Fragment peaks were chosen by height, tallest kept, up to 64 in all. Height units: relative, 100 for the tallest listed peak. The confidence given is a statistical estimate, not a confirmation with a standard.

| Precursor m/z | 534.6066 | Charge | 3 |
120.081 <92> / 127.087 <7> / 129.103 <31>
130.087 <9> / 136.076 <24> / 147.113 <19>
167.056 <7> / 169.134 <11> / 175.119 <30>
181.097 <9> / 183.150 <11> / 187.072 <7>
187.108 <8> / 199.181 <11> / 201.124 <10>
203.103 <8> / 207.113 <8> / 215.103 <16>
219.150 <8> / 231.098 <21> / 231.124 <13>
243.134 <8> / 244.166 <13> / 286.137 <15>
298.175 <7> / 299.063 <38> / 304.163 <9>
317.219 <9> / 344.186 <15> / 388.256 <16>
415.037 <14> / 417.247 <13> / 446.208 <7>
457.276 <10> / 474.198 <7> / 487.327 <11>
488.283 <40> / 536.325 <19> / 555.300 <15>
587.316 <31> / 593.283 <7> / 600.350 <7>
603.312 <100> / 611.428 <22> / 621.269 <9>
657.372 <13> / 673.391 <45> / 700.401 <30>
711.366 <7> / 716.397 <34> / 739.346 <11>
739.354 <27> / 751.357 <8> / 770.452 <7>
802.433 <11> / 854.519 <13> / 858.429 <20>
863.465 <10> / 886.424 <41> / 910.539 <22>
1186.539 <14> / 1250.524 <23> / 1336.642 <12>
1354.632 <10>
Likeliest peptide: KHPN[Deamidated]GGFFIDAIER (highly likely)
Modified residues: deamidation on N4; Mass error: -1.1 ppm; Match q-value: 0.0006; Source protein: Cytosine-specific methyltransferase (HWQ14_02120, A0A7H8UAQ8); Protein positions: 129-142; Neutral mass: 1600.798 Da; Residues whose order the peaks leave open: K1-F7
Peak assignments:
m/z 175.119: y1+
m/z 304.163: y2+
m/z 417.247: y3+
m/z 488.283: y4+
m/z 603.312: y5+
m/z 716.397: y6+
m/z 863.465: y7+
m/z 739.354: b7+
m/z 886.424: b8+
m/z 858.429: a8+
m/z 474.198: int(PN[Deamidated]GGF)
m/z 621.269: int(PN[Deamidated]GGFF)
m/z 120.081: immonium F

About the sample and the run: Derived from Enterobacter cloacae. The sample: strain: ATCC 23355; material: cell lysate; extract: streptavidin enrichment of click-labelled proteins. Digestion enzyme: trypsin. Mass spectrometer used: Q Exactive Plus. Multiply charged fragments may be listed at their singly charged m/z, since the data were charge-deconvoluted.